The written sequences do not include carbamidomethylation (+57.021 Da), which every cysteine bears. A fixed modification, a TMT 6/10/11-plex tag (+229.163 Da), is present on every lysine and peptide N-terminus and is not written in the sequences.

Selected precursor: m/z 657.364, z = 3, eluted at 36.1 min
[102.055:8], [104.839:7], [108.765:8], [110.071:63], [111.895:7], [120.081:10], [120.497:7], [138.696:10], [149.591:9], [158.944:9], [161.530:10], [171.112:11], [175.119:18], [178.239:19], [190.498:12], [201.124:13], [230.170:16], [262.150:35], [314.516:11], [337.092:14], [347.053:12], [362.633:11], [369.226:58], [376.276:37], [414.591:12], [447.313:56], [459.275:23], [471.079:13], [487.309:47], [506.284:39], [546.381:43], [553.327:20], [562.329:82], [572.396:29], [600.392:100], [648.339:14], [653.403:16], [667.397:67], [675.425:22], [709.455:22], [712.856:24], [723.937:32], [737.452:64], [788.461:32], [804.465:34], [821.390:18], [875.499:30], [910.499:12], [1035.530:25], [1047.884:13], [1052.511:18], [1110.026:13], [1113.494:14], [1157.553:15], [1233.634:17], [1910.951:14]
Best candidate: TVGIHPTCAEEVAK
How sure: secure
Modified residues: only the fixed ones
Elemental formula: C80[13C]8H146N20[15N]2O26S
Calculated monoisotopic mass: 1969.0708 Da
Explained intensity: 53%
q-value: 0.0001
From protein: thioredoxin-disulfide reductase (NADPH) (TXNRD2, A0ABI7ZI55)
Protein positions: 472-485
Measured neutral mass: 1969.070 Da
Residues whose order the peaks leave open: T1-G3, P6-T7
Ions assigned: imm E 102.055 | imm H 110.071 | int(GI) 171.112 | intact tag 230.170 | b5++ 369.226 | y1+ 376.276 | y2+ 447.313 | b7-H2O++ 459.275 | b3+ 487.309 | y3+ 546.381 | a4+ 572.396 | b4+ 600.392 | b10++ 648.339 | y4+ 675.425 | a5+ 709.455 | b11++ 712.856 | b5+ 737.452 | y5+ 804.465 | y6+ 875.499 | y7+ 1035.530 | y9+ 1233.634

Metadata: Taxon: Felis catus. Sample conditions: material: kidney medulla. Enzyme used for proteolysis: trypsin. Measurements were performed with Orbitrap Fusion Lumos as the instrument.